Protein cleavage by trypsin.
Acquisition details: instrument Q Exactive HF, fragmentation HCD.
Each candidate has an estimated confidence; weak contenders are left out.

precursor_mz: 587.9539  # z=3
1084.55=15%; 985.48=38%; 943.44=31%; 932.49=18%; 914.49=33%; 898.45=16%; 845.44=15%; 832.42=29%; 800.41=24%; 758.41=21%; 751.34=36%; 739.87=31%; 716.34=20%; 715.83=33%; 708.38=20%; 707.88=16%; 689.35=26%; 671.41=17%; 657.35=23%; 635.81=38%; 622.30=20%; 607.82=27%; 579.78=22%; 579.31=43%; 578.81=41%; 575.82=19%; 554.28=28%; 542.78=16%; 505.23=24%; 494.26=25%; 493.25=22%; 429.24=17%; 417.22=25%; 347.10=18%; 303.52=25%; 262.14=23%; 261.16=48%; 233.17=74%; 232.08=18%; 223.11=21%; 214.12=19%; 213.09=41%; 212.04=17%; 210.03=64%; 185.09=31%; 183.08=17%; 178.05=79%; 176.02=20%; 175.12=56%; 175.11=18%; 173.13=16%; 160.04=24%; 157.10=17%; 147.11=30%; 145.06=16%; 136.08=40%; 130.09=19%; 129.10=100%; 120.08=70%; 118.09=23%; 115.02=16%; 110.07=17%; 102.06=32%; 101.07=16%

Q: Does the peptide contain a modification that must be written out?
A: Yes, this peptide carries carbamidomethylation on C4.

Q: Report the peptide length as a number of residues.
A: Residue count: 17.

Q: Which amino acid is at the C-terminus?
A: Arginine (R)

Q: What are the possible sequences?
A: LFAC(cam)GEVSSTGVHGANR, 99%

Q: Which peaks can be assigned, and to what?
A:
imm E: 102.06
imm H: 110.07
imm F: 120.08
y1: 175.12
a2: 233.17
b2: 261.16
internal-C(cam)GE: 347.10
y4: 417.22
y10++: 493.25
y11++: 542.78
y5: 554.28
y13++: 635.81
y14++: 715.83
y15++: 751.34
y9: 898.45
y10: 985.48
y11: 1084.55

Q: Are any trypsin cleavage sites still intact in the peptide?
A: None present.

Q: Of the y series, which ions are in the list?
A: y1, y4, y5, y9, y10, y11, y13, y14 and y15.